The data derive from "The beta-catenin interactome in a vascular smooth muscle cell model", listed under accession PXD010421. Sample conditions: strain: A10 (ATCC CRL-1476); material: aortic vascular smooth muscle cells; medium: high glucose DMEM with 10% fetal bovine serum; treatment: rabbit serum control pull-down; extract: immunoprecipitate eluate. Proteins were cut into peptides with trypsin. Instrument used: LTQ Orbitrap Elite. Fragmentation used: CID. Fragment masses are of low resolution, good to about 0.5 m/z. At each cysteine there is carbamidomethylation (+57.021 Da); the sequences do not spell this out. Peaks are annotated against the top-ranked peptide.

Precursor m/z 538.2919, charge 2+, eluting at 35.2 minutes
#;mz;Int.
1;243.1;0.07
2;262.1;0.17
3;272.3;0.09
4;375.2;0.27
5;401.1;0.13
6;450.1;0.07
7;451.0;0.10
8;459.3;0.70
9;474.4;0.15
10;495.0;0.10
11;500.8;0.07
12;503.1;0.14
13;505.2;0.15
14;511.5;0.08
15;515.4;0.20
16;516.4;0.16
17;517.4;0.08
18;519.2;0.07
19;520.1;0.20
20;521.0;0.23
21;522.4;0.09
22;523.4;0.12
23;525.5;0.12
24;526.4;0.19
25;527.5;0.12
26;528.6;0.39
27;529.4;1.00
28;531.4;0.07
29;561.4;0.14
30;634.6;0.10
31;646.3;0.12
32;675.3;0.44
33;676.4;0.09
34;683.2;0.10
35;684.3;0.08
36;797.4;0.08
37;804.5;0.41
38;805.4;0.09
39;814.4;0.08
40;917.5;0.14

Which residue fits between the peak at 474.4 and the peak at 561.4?
Taking the difference yields 87.0, in agreement with serine (S), residue mass 87.0.

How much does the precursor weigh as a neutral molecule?
Computed: 1074.569 Da. Method: (m/z − 1.00728) × 2.

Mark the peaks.
prec-18^2 = 529.4 | y8^2 = 459.3 | y6 = 675.3 | y7 = 804.5 | y3 = 375.2 | y2 = 262.1 | y4 = 474.4 | y5 = 561.4 | y8 = 917.5 | b4 = 401.1 | y9^2 = 495.0 | b3 or y5-18^2 = 272.3 | y6+i = 676.4 | y7+i = 805.4 | b8 = 814.4 | b8-17 = 797.4

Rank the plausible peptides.
1. SALENSVLSR | confident, 99%